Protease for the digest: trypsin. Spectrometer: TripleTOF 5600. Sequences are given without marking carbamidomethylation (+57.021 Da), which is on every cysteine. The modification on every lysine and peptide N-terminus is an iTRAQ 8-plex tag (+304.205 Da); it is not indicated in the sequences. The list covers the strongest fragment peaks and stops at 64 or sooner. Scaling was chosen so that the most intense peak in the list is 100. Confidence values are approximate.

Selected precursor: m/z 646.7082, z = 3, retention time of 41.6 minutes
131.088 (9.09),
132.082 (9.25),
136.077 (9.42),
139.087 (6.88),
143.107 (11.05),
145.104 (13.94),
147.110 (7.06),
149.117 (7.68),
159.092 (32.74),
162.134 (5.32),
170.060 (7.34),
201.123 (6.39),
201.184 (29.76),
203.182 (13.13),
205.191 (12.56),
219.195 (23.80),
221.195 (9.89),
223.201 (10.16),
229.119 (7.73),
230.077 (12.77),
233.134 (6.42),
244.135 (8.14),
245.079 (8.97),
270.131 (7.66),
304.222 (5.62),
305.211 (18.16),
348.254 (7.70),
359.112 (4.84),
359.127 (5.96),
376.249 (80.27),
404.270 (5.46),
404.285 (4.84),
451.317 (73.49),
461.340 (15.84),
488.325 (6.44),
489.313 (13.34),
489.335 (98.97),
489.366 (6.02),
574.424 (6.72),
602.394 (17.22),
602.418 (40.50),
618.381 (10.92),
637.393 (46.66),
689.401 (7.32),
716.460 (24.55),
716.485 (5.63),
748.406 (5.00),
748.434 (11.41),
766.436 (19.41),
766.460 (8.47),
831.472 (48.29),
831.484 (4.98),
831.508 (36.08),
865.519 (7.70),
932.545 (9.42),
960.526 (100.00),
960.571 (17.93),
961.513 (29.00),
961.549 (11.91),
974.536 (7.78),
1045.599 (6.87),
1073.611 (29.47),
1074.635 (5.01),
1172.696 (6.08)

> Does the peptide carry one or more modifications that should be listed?
No, nothing to report.

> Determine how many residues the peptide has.
Number of residues: 11.

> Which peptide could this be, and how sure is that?
ALINDELVEWK
Assignment confidence: 99%

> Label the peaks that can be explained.
ion	m/z
immonium W	159.092
internal VE-CO	201.123
internal VE	229.119
internal ND	230.077
intact tag	305.211
a1	348.254
b1	376.249
y1	451.317
a2	461.340
b2	489.335
a3	574.424
b3	602.418
y2	637.393
b4	716.460
y3-H2O	748.434
y3	766.436
b5	831.484
b6	960.526
y5-H2O	960.571
b7	1073.611
b8	1172.696

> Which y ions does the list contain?
y1, y2 and y3.

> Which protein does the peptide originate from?
Signal transducer and activator of transcription (STAT1, A0ABI7ZKF4), residues 365 to 375.